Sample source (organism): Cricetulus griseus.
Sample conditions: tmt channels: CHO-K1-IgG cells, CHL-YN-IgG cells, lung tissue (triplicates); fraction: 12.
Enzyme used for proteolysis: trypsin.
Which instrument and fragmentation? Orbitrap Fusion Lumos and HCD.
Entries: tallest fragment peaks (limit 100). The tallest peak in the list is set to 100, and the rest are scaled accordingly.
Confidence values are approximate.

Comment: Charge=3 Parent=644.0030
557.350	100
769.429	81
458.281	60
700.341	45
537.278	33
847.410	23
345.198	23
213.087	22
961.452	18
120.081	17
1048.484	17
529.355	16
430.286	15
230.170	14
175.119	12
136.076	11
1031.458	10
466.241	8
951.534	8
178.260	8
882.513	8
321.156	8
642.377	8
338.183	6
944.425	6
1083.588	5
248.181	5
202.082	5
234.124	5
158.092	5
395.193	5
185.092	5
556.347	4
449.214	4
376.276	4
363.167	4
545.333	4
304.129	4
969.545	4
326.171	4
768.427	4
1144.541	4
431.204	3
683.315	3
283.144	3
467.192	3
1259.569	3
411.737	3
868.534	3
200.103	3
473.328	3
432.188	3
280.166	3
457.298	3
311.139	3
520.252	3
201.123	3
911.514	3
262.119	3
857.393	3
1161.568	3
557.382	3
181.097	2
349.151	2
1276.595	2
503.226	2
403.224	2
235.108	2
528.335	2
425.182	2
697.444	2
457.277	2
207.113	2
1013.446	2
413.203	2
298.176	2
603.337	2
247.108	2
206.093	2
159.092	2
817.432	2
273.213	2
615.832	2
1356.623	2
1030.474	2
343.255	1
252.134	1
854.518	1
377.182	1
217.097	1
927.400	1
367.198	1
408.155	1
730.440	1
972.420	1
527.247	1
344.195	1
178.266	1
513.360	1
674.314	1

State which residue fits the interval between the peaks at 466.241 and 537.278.
For a gap of 71.037, the match is alanine (A), with residue mass 71.037.

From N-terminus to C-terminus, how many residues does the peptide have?
Residues: 14.

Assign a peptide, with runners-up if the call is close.
[TMT6plex]-DLVPDLSNFYAQYR
Confidence: very high

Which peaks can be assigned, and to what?
imm F 120.081, imm Y 136.076, y1-NH3 158.092, y1 175.119, internal PD-CO 185.092, internal AQ 200.103, internal LS 201.123, internal SN 202.082, internal YA-CO 207.113, internal PD 213.087, intact tag 230.170, internal NF-CO 234.124, internal YA 235.108, internal NF 262.119, internal FY-CO 283.144, internal FY 311.139, y2-NH3 321.156, internal PDL 326.171, y2 338.183, b1 345.198, internal SNF 349.151, internal YAQ 363.167, internal PDLS 413.203, internal NFY 425.182, a2 430.286, y3-NH3 449.214, b2 458.281, y3 466.241, y4-NH3 520.252, internal PDLSN 527.247, a3 529.355, y4 537.278, b3 557.350, internal PDLSNF 674.314, y5-NH3 683.315, y5 700.341, b5 769.429, y6 847.410, a6 854.518, b6 882.513, y7-NH3 944.425, b7-H2O 951.534, y7 961.452, b7 969.545, y8-H2O 1030.474, y8-NH3 1031.458, y8 1048.484, b8 1083.588, y9-NH3 1144.541, y9 1161.568, y10-NH3 1259.569, y10 1276.595, y11-NH3 1356.623